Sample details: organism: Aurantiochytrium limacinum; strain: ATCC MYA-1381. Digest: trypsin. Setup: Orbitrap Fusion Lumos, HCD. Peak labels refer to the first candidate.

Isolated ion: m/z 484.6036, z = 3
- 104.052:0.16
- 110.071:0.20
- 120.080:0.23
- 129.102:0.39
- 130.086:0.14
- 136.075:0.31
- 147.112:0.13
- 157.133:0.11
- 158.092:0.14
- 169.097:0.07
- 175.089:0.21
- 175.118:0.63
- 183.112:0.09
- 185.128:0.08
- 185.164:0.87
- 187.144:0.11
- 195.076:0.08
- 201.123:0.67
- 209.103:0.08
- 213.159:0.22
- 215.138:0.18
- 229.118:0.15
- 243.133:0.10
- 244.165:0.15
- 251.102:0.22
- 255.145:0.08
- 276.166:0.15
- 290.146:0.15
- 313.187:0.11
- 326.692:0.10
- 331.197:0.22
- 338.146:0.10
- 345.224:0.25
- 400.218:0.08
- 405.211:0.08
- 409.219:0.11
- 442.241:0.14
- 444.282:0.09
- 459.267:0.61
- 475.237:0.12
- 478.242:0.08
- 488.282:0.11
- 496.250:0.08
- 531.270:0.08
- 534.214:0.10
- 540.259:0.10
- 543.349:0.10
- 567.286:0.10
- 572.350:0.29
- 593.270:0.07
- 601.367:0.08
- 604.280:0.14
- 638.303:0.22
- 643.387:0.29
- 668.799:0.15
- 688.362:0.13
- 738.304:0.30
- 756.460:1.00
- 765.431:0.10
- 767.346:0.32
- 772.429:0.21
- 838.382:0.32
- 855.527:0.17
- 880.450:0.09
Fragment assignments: no ion series assigned
Rank 1: none found